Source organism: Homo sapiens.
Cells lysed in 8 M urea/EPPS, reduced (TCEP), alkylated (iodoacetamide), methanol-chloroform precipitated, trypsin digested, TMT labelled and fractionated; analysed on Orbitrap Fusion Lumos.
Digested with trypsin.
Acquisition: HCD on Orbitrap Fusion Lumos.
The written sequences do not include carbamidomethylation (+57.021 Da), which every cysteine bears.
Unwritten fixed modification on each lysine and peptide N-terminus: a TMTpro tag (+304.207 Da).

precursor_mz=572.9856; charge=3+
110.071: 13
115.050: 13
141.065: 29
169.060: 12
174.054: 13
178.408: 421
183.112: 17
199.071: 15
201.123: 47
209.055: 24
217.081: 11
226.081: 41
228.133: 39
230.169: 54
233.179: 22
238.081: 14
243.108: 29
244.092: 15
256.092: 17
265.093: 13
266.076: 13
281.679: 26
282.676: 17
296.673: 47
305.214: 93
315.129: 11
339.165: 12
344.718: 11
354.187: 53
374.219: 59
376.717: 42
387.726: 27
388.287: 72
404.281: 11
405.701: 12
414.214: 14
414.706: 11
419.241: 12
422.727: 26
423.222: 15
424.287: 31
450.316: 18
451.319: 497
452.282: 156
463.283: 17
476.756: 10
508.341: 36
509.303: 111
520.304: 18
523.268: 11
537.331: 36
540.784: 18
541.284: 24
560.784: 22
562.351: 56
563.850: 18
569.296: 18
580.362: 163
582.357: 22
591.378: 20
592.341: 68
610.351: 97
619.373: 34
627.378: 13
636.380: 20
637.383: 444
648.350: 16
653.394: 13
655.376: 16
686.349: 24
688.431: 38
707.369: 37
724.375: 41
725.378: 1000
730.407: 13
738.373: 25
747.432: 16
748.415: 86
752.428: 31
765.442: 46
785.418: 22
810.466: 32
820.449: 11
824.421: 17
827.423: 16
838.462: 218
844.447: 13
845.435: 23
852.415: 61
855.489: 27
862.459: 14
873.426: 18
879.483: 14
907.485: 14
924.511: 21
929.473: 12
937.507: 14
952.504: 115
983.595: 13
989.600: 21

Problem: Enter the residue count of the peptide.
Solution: Peptide length = 10 residues.

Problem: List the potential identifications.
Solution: FGTDLNQGEK
Estimated confidence: secure, 99%

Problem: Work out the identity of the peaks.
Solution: {"y1": 451.319, "y2": 580.362, "y3": 637.383, "y4": 765.442, "y5": 879.483, "b1": 452.282, "b2": 509.303, "b3": 610.351, "b4": 725.378, "b5": 838.462, "b6": 952.504, "y2-H2O": 562.351, "y2-H2O²⁺": 281.679, "y3-H2O": 619.373, "y4-H2O": 747.432, "y4-NH3": 748.415, "y4-H2O²⁺": 374.219, "y5-NH3": 862.459, "b3-H2O": 592.341, "b4-H2O": 707.369, "b5-H2O": 820.449, "a1": 424.287, "a3": 582.357, "a5": 810.466, "a6": 924.511, "internal TD-H2O": 199.071, "internal TD": 217.081, "internal LN": 228.133, "internal NQ": 243.108, "internal QGE": 315.129, "whole tag": 305.214}

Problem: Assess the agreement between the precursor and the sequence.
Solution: That is an error of +0.6 ppm, since the calculated m/z is 572.9853.